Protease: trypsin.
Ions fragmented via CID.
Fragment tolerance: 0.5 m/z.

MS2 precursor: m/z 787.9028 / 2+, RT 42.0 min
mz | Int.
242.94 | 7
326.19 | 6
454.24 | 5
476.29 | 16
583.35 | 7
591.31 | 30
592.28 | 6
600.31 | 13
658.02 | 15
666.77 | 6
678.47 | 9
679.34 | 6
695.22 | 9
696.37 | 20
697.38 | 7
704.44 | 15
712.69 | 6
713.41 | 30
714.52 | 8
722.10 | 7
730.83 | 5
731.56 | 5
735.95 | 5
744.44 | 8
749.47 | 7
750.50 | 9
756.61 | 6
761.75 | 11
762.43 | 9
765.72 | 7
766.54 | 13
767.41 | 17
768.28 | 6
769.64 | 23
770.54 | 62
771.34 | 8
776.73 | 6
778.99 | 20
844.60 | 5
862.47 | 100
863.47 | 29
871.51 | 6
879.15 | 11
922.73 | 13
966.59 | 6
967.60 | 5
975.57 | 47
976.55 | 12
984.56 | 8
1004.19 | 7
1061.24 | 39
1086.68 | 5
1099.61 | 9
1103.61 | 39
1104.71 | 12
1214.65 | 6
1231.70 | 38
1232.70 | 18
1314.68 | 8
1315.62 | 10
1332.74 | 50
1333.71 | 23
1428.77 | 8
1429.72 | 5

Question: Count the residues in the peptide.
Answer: 14 residues.

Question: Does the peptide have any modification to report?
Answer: No, there is none to report.

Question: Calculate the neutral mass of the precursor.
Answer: Result 1573.791 Da; calc: (m/z − 1.00728) × 2.

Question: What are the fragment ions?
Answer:
326.19	b3-H2O
454.24	b4-H2O
476.29	y4
583.35	b5-NH3
591.31	y5
592.28	y5 iso1
600.31	b5
658.02	y12-H2O²⁺
696.37	b6-NH3
697.38	b6-NH3 iso1
704.44	y6
713.41	b6
714.52	b6 iso1
730.83	y13²⁺
767.41	b7-NH3
768.28	b7-NH3 iso1
778.99	precursor-H2O²⁺
844.60	y8-H2O
862.47	y8
863.47	y8 iso1
871.51	b8
966.59	b9-H2O
975.57	y9
976.55	y9 iso1
984.56	b9
1086.68	y10-NH3
1099.61	b10
1103.61	y10
1104.71	y10 iso1
1214.65	y11-NH3
1231.70	y11
1232.70	y11 iso1
1314.68	y12-H2O
1315.62	b12
1332.74	y12
1333.71	y12 iso1
1428.77	b13
1429.72	b13 iso1

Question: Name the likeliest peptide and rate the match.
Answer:
1. NQTQQIASLDSEIK (confident)

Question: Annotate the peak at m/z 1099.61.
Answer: The peak at m/z 1099.61 is assigned to b10, which represents the first 10 residues (NQTQQIASLD), charge 1+.

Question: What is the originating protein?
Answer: Cell wall-associated hydrolase, NlpC family (SAMN02745229_02860, A0A1M6A0W0, Butyrivibrio fibrisolvens), residues 240 to 253.